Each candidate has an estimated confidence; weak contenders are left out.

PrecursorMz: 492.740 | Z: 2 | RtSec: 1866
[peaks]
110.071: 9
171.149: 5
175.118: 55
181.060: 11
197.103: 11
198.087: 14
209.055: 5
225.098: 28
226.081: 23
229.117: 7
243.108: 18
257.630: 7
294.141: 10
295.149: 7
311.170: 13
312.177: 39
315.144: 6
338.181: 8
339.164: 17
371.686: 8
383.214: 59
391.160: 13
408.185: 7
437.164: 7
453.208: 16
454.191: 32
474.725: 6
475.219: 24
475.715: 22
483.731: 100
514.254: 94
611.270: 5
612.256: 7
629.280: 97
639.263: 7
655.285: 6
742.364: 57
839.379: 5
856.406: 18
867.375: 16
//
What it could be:
1. QNLDMAHR 90%
Molecular formula: C39H65N15O13S; Theoretical neutral mass: 983.4607 Da; Share of listed intensity explained: 81%; Backbone bonds with an ion: 7 of 7; From protein: Putative RNA-binding protein 15B (RBM15B, Q8NDT2)
Peak identities: 110.07 = imm H, 175.12 = y1, 225.10 = b2-H2O, 226.08 = b2-NH3, 229.12 = int(LD), 243.11 = b2, 257.63 = y4++, 295.15 = y2-NH3, 312.18 = y2, 315.14 = y5++, 338.18 = b3-H2O, 339.16 = b3-NH3, 371.69 = y6++, 383.21 = y3, 453.21 = b4-H2O, 454.19 = b4-NH3, 483.73 = p-H2O++, 514.25 = y4, 611.27 = y5-H2O, 612.26 = y5-NH3, 629.28 = y5, 655.29 = b6-H2O, 742.36 = y6, 839.38 = y7-NH3, 856.41 = y7

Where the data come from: Organism of origin: Homo sapiens. MS/MS fragmentation: HCD.